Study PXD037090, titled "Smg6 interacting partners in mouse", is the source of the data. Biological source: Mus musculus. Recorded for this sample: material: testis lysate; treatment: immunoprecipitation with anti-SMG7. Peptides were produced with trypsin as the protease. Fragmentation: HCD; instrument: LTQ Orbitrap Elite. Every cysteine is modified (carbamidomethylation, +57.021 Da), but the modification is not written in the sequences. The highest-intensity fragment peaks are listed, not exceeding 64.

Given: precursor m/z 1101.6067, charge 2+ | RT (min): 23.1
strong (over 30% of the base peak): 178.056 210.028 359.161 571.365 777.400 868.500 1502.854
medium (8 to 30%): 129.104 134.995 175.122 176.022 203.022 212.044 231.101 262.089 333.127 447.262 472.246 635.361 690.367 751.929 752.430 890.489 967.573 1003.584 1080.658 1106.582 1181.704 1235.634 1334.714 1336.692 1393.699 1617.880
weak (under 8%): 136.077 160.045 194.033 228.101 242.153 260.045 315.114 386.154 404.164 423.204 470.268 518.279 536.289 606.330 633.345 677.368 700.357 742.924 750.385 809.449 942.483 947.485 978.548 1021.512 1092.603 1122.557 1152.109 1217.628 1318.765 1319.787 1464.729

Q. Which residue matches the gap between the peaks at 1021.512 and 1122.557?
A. Difference 101.045, in line with threonine (T) (residue mass 101.048).

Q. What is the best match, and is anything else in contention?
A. TEQLLDPSHTLVPAEPVSLR
Reliability: probable

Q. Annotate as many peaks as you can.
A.
175.122 → y1
231.101 → b2
242.153 → internal QL
359.161 → b3
423.204 → internal PSHT
470.268 → internal QLLD
472.246 → b4
536.289 → internal PSHTL
571.365 → y5
635.361 → internal PSHTLV
700.357 → b6
742.924 → y14-H2O++
751.929 → y14++
752.430 → y14++ isotope
809.449 → y15++
868.500 → y8
967.573 → y9
1021.512 → b9
1080.658 → y10
1092.603 → prec-H2O++
1122.557 → b10
1181.704 → y11
1217.628 → b11-H2O
1235.634 → b11
1318.765 → y12
1334.714 → b12
1502.854 → y14
1617.880 → y15